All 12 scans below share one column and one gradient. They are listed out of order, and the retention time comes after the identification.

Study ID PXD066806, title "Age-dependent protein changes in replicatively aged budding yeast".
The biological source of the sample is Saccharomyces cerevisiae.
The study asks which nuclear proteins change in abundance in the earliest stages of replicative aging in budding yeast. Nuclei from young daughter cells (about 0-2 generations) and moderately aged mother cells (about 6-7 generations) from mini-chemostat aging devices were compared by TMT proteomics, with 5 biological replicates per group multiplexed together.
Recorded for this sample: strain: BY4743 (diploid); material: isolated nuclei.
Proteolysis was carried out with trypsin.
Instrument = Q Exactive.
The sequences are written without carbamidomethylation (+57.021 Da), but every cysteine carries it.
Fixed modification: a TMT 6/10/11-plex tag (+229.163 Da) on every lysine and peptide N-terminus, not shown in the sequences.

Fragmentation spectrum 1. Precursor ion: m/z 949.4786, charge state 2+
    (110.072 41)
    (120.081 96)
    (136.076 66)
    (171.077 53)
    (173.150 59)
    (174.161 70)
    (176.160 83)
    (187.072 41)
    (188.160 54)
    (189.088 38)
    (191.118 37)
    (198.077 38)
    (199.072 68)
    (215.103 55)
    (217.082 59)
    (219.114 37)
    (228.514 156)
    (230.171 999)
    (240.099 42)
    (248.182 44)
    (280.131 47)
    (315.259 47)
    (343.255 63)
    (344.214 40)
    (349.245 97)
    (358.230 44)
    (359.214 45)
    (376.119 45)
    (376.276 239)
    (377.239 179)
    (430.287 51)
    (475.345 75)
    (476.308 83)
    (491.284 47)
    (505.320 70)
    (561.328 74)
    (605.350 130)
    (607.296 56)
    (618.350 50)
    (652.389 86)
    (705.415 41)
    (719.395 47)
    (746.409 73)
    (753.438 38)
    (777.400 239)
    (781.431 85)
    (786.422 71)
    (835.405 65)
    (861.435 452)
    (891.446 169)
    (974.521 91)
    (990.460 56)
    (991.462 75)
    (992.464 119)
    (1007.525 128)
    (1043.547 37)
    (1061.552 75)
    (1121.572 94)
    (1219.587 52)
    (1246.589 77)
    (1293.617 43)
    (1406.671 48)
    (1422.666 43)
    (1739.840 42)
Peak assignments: 120.081 [F immonium], 230.171 [intact tag], 349.245 [a1], 376.276 [y1], 377.239 [b1], 476.308 [b2], 505.320 [y2], 605.350 [b3], 652.389 [y3], 777.400 [b5], 781.431 [y4], 891.446 [b6], 1007.525 [y6], 1121.572 [y7], 1246.589 [b9], 1293.617 [y9], 1422.666 [y10]
Assignment: FVEGDNPEEFEK - near certain, 99%
tR = 112.0 min

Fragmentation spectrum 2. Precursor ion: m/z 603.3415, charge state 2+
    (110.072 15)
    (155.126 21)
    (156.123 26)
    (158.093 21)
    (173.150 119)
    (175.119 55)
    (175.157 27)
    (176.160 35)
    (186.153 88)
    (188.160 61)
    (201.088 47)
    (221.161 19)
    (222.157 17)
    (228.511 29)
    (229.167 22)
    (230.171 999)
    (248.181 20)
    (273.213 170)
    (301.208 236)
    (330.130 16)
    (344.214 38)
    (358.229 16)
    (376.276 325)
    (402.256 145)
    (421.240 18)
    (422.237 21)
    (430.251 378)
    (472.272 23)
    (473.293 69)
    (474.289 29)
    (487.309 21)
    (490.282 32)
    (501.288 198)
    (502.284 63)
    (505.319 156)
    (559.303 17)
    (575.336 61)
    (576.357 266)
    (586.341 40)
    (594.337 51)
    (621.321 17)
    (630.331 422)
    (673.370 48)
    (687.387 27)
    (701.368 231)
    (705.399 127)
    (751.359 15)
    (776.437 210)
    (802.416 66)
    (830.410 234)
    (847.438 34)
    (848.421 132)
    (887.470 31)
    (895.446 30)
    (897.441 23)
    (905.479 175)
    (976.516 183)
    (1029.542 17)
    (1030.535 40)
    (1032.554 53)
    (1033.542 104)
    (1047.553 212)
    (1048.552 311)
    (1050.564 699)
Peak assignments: 201.088 [EA internal], 230.171 [intact tag], 273.213 [a1], 301.208 [b1], 330.130 [EAE internal], 376.276 [y1], 402.256 [a2], 430.251 [b2], 473.293 [a3], 487.309 [y2-H2O], 501.288 [b3], 505.319 [y2], 576.357 [y3], 594.337 [p-H2O++], 630.331 [b4], 673.370 [a5], 687.387 [y4-H2O], 701.368 [b5], 705.399 [y4], 776.437 [y5], 802.416 [a6], 830.410 [b6], 887.470 [y6-H2O], 905.479 [y6]
Assignment: AEAEAEK - near certain, 99%
tR = 41.8 min

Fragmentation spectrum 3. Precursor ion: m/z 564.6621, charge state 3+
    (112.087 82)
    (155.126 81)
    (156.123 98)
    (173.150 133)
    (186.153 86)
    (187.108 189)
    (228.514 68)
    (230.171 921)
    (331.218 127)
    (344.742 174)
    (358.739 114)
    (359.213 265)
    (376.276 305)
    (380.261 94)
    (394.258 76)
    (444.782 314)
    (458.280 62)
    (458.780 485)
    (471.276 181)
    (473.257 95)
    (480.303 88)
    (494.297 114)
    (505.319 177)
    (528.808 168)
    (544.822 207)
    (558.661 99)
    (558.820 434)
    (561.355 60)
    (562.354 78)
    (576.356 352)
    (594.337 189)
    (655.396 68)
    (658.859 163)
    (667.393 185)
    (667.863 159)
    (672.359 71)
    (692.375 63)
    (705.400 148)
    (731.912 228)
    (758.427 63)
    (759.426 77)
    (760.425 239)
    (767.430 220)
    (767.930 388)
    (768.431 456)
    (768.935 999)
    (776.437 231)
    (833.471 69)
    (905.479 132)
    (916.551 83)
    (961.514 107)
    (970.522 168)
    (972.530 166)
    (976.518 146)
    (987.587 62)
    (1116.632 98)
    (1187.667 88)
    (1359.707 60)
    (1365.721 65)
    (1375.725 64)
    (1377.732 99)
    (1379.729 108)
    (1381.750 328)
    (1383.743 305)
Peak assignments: 230.171 [intact tag], 331.218 [a1], 358.739 [b2++], 359.213 [b1], 376.276 [y1], 394.258 [b3++], 458.780 [b4++], 494.297 [b5++], 505.319 [y2], 558.661 [p-H2O+++], 558.820 [b6++], 576.356 [y3], 594.337 [b7++], 658.859 [b8++], 667.393 [y8++], 705.400 [y4], 758.427 [y5-H2O], 776.437 [y5], 905.479 [y6], 916.551 [b4], 976.518 [y7], 987.587 [b5], 1116.632 [b6], 1187.667 [b7]
Assignment: EKAEAEAEK - near certain, 99%
tR = 47.6 min

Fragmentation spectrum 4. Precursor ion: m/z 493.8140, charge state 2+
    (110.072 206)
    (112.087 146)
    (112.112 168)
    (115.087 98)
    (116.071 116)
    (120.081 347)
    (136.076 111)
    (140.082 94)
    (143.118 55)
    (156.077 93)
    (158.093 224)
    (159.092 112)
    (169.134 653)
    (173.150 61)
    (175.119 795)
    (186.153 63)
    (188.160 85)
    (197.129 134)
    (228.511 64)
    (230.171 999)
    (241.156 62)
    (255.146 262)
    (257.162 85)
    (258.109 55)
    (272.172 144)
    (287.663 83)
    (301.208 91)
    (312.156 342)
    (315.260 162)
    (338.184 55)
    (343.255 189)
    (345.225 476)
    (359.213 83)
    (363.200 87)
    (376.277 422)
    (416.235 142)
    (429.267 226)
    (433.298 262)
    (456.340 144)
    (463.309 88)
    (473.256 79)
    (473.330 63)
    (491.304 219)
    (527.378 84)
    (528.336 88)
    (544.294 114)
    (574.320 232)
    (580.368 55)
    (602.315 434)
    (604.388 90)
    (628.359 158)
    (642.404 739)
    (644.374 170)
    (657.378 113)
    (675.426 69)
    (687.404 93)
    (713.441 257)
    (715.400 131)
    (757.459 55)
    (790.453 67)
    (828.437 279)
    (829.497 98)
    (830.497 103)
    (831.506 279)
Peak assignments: 112.087 [R-NH3 immonium], 158.093 [y1-NH3], 175.119 [y1], 230.171 [intact tag], 257.162 [y2-NH3], 258.109 [ADA internal], 315.260 [a1], 343.255 [b1], 345.225 [y3], 456.340 [b2], 527.378 [b3], 642.404 [b4], 644.374 [y6], 713.441 [b5]
Assignment: ILADAVR - very likely, 95%
tR = 71.9 min

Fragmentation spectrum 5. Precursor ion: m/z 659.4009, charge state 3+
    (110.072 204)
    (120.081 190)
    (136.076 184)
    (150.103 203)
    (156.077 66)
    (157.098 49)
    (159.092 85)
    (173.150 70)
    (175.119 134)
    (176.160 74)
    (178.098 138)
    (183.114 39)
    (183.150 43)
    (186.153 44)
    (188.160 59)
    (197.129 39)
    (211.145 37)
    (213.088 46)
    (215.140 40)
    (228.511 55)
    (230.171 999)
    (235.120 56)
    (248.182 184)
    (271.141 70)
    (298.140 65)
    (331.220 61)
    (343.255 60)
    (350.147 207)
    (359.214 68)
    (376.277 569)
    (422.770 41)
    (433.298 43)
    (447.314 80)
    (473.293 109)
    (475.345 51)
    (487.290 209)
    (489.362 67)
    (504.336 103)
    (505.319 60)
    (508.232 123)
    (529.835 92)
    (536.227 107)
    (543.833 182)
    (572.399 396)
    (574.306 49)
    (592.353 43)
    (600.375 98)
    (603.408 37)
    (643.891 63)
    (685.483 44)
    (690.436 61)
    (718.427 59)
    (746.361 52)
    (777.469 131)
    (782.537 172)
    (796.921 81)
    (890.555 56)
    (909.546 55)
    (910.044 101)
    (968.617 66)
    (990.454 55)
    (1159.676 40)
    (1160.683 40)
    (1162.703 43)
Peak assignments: 230.171 [intact tag], 331.220 [a1], 359.214 [b1], 376.277 [y1], 422.770 [b3++], 487.290 [b4++], 504.336 [y2], 543.833 [b5++], 600.375 [b6++], 603.408 [y3], 643.891 [b7++], 690.436 [y4], 777.469 [y5], 890.555 [y6]
Assignment: EKQELLSSVQK - near certain, 99%
tR = 120.8 min

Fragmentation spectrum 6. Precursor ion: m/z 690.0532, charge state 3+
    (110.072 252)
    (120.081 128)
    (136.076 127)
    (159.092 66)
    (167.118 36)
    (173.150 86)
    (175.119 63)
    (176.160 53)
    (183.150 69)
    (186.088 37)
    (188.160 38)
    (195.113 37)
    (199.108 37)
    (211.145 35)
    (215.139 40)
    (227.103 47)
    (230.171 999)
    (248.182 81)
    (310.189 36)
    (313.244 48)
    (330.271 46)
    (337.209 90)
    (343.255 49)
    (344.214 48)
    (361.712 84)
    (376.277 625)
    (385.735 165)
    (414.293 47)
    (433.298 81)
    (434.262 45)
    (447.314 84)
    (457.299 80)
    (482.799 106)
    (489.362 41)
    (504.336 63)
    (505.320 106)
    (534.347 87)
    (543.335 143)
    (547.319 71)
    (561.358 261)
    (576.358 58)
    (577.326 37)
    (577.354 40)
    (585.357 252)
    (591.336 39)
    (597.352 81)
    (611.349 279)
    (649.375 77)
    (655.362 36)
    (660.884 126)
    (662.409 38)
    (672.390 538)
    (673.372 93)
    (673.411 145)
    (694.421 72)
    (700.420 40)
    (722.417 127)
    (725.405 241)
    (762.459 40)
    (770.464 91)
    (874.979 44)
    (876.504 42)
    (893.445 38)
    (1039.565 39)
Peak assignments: 110.072 [H immonium], 136.076 [Y immonium], 230.171 [intact tag], 344.214 [b1], 361.712 [b4++], 376.277 [y1], 433.298 [y2], 457.299 [b2], 534.347 [y3], 585.357 [b3], 649.375 [y4], 694.421 [a4], 722.417 [b4], 762.459 [y5], 876.504 [y6], 1039.565 [y7]
Assignment: NLQHPPIYNLDTGK - near certain, 99%
tR = 121.4 min

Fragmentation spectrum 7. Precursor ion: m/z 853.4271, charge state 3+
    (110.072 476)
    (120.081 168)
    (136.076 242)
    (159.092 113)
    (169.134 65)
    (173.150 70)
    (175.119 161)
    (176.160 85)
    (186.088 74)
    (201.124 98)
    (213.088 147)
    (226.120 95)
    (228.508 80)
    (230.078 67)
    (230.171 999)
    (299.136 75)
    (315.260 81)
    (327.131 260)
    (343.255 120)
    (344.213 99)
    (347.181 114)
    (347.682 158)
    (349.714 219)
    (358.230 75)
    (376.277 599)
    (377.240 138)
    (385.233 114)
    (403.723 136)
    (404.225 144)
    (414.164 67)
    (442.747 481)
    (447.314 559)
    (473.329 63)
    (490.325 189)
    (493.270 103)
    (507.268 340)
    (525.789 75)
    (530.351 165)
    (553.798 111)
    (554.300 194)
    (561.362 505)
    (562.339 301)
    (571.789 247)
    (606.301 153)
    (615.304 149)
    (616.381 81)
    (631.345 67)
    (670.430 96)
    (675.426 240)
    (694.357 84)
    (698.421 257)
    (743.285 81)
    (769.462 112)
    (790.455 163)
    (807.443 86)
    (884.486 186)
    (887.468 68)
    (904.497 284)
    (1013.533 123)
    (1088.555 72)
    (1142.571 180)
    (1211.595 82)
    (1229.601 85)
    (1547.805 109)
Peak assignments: 110.072 [H immonium], 120.081 [F immonium], 213.088 [PD internal], 230.078 [DN internal], 230.171 [intact tag], 327.131 [PDN internal], 349.714 [b4++], 376.277 [y1], 377.240 [b1], 385.233 [b5++], 414.164 [SPDN internal], 442.747 [b6++], 447.314 [y2], 490.325 [b2], 507.268 [b7++], 561.362 [b3], 562.339 [y3], 571.789 [b8++], 606.301 [b9-H2O++], 615.304 [b9++], 670.430 [a4], 675.426 [y4], 698.421 [b4], 769.462 [b5], 790.455 [y5], 884.486 [b6], 887.468 [y6-NH3], 904.497 [y6], 1013.533 [b7], 1142.571 [b8], 1211.595 [b9-H2O], 1229.601 [b9]
Assignment: FIAHADEESPDNVNDIDAK - near certain, 99%
tR = 120.4 min

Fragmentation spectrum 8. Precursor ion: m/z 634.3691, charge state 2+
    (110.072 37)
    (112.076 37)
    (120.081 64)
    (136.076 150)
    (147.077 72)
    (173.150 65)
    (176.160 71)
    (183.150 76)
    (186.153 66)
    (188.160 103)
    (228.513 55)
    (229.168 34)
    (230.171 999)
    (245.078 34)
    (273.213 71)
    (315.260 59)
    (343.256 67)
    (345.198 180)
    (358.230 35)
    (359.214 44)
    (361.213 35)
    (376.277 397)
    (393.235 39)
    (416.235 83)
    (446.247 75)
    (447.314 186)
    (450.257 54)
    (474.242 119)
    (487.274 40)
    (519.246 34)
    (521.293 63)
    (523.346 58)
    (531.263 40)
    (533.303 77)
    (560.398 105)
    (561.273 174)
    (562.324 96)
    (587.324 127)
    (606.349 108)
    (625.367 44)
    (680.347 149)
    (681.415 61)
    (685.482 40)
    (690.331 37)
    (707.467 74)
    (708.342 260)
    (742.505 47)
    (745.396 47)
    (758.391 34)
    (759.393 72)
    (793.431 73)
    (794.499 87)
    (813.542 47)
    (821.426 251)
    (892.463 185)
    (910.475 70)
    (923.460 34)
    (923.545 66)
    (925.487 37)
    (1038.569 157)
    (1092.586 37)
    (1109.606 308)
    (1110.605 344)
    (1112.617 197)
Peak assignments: 120.081 [F immonium], 230.171 [intact tag], 345.198 [b1], 376.277 [y1], 446.247 [a2], 447.314 [y2], 474.242 [b2], 560.398 [y3], 561.273 [b3], 625.367 [p-H2O++], 680.347 [a4], 690.331 [b4-H2O], 707.467 [y4], 708.342 [b4], 793.431 [a5], 794.499 [y5], 821.426 [b5], 892.463 [b6], 923.545 [y6]
Assignment: DESFLAK - near certain, 99%
tR = 79.3 min

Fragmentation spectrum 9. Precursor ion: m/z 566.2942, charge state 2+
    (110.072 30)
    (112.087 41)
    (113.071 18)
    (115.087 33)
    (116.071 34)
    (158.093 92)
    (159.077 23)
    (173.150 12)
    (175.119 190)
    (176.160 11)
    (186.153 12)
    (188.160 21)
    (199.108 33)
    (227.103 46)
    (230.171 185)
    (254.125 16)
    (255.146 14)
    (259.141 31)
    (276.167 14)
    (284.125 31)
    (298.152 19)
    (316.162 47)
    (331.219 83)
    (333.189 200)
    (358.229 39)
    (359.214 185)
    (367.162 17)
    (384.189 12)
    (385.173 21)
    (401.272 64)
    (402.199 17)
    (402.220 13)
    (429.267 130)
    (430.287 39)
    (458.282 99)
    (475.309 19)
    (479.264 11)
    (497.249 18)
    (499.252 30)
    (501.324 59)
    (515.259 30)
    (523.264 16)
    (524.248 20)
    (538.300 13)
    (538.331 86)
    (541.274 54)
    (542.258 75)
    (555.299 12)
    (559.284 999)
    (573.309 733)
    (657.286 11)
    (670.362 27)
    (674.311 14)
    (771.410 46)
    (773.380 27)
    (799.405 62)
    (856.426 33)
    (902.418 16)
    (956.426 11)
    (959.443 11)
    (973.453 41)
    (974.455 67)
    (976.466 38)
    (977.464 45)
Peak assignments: 112.087 [R-NH3 immonium], 158.093 [y1-NH3], 159.077 [GT internal], 175.119 [y1], 199.108 [PE-CO internal], 227.103 [PE internal], 230.171 [intact tag], 259.141 [y2-NH3], 276.167 [y2], 284.125 [PEG internal], 316.162 [y3-NH3], 331.219 [a1], 333.189 [y3], 359.214 [b1], 385.173 [PEGT internal], 430.287 [a2], 458.282 [b2], 541.274 [y5-H2O], 542.258 [y5-NH3], 555.299 [b3-H2O], 559.284 [y5], 573.309 [b3], 657.286 [y6-NH3], 670.362 [b4], 674.311 [y6], 771.410 [a5], 773.380 [y7], 799.405 [b5], 856.426 [b6]
Assignment: EVDPEGTR - near certain, 99%
tR = 40.3 min

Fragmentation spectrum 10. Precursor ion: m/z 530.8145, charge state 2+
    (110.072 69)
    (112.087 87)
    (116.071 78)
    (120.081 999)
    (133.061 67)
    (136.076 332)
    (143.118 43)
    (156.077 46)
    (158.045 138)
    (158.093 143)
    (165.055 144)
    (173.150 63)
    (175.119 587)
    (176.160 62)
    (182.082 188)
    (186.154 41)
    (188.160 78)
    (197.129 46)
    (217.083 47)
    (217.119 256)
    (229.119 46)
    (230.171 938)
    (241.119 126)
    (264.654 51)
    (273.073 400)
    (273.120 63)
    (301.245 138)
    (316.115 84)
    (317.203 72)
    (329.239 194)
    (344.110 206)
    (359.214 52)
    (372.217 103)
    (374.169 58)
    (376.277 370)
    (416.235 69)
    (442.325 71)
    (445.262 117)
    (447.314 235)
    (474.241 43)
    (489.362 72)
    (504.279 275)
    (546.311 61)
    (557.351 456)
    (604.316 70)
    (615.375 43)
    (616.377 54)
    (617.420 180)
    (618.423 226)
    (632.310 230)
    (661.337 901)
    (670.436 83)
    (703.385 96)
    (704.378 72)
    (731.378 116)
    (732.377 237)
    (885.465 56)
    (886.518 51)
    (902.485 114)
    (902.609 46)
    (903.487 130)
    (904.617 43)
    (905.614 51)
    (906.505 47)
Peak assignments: 112.087 [R-NH3 immonium], 158.093 [y1-NH3], 175.119 [y1], 230.171 [intact tag], 273.120 [y2-NH3], 301.245 [a1], 329.239 [b1], 374.169 [y3-NH3], 442.325 [b2], 504.279 [y4], 557.351 [b3], 670.436 [b4], 886.518 [b6]
Assignment: VLDITDR - very likely, 95%
tR = 76.4 min

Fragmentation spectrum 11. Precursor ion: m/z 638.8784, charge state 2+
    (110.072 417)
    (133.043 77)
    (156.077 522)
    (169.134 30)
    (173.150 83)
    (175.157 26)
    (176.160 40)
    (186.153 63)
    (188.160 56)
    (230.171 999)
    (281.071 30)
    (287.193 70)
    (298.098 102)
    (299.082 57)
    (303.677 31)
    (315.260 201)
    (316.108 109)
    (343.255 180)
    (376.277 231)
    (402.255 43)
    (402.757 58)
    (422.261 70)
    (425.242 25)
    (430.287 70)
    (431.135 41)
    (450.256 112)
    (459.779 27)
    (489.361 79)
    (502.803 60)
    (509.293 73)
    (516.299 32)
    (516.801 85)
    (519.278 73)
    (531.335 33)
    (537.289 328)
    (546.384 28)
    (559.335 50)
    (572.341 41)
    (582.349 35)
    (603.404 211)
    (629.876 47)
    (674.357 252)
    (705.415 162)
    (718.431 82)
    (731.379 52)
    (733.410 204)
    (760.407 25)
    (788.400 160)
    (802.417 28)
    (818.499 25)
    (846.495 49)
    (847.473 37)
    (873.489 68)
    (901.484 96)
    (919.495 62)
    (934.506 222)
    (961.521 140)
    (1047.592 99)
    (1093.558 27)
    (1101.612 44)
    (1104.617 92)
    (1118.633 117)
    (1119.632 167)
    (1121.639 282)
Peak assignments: 230.171 [intact tag], 315.260 [a1], 343.255 [b1], 376.277 [y1], 430.287 [b2], 489.361 [y2], 531.335 [a3], 559.335 [b3], 603.404 [y3], 629.876 [p-H2O++], 674.357 [b4], 718.431 [y4], 760.407 [a5], 788.400 [b5], 847.473 [y5], 873.489 [a6], 901.484 [b6], 934.506 [y6]
Assignment: ISEDNLK - near certain, 99%
tR = 68.6 min

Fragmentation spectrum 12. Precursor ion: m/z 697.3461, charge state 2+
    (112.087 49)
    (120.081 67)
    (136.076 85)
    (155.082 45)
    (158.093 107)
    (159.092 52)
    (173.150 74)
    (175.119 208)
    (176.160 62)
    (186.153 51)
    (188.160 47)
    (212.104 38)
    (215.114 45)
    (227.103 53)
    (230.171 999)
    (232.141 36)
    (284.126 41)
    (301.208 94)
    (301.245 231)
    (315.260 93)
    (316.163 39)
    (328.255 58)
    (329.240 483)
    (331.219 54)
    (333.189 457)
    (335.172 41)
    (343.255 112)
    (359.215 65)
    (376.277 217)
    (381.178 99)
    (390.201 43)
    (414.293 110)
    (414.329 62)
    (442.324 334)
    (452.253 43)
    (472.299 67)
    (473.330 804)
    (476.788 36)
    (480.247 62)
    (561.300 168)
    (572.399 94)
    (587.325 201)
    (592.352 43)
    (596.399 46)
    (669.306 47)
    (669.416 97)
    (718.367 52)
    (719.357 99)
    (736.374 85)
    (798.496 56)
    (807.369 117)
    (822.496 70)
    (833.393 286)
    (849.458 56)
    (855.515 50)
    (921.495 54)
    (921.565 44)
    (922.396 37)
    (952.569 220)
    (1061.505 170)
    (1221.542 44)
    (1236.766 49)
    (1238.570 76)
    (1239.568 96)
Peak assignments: 112.087 [R-NH3 immonium], 158.093 [y1-NH3], 175.119 [y1], 215.114 [y2-NH3], 230.171 [intact tag], 232.141 [y2], 315.260 [a1], 316.163 [y3-NH3], 333.189 [y3], 343.255 [b1], 472.299 [b2], 561.300 [y5], 587.325 [b3], 718.367 [b4], 807.369 [y7], 833.393 [b5], 922.396 [y8], 1061.505 [b7]
Assignment: LEDMDLDTGR - near certain, 99%
tR = 84.5 min